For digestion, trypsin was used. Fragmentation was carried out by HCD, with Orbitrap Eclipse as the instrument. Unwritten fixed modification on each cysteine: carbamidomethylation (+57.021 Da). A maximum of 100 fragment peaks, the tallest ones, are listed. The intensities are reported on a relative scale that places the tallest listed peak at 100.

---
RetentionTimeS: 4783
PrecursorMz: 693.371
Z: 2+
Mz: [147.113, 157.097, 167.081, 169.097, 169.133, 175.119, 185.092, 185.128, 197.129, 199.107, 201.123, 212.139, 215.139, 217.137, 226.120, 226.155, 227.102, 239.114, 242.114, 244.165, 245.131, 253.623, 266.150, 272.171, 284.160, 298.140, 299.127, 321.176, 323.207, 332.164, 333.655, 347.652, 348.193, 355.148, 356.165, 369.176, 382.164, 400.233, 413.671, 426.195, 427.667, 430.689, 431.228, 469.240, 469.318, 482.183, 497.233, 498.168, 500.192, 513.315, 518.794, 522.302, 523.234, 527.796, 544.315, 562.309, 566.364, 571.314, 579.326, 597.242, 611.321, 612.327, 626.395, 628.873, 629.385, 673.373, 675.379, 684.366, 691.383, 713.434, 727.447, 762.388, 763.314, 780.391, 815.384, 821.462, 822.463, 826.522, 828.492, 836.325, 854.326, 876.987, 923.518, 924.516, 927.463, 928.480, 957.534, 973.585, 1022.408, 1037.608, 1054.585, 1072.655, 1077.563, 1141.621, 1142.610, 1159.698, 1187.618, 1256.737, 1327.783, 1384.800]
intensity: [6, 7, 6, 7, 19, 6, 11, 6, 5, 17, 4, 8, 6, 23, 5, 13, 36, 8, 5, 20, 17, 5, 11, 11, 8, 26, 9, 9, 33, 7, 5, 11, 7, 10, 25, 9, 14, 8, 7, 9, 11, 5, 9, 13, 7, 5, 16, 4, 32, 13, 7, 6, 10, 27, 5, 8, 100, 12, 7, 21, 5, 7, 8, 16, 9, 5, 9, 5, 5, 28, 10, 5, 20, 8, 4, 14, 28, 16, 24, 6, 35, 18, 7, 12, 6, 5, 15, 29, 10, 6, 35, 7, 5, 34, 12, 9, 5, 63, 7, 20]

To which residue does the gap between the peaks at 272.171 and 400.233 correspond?
With a residue mass of 128.059, glutamine (Q) matches the gap of 128.062.

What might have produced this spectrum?
LMSPETTLLQPR
How sure: almost certain
Lower-ranked matches: none

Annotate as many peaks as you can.
y1 175.119
y2 272.171
y3 400.233
y4 513.315
y5 626.395
y6 727.447
y7 828.492
y8 957.534
y9 1054.585
y9^2 527.796
y10 1141.621
y10^2 571.314
b2 245.131
b3 332.164
y9-18^2 518.794
y10-18^2 562.309
a2 217.137
p-18^2 684.366

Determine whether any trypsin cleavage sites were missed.
Missed cleavages: none.

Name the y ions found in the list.
y1, y2, y3, y4, y5, y6, y7, y8, y9 and y10.